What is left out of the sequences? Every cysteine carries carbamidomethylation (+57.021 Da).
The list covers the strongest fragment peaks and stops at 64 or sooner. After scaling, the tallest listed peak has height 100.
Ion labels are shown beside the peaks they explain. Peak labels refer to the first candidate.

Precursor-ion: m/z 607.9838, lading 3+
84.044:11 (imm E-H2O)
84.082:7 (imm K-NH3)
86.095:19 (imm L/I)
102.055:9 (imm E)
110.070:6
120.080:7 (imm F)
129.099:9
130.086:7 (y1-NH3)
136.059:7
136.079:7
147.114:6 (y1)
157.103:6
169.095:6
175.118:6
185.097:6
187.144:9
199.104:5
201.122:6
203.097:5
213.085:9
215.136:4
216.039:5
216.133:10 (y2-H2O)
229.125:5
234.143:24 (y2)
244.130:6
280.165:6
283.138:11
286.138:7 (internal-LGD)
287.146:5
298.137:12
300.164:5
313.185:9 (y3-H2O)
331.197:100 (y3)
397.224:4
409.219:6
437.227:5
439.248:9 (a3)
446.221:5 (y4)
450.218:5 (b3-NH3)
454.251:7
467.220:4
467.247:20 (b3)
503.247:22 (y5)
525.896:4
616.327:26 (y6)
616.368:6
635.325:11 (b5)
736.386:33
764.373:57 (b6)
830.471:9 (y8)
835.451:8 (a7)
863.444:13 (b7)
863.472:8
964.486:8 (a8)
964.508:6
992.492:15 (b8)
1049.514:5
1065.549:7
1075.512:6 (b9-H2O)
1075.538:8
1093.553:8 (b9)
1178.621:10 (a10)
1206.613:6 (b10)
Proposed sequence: YFRPAEVETLLGDPSK
Conf.: 99%
Modifications: none
Molecular formula: C83H128N20O26
Calculated monoisotopic mass: 1820.9309 Da
Precursor error: -0.7 ppm
Matched intensity: 64%
Cleavages seen: 12 of 15
Protein match: GDP-mannose 4,6-dehydratase (gmd, Q5KQY5)
Position in protein: 322-337
Measured neutral mass: 1820.930 Da

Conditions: Source species: Klebsiella pneumoniae. Phosphoproteomics of bacteria using a phosphopeptide enrichment protocol designed to identify over 1000 phosphopeptides from a single bacterial sample, used to define serine/threonine phosphorylation motifs. Sample details: extract: phosphopeptide enrichment. Proteins were cut into peptides with trypsin. Instrument used: TripleTOF 5600.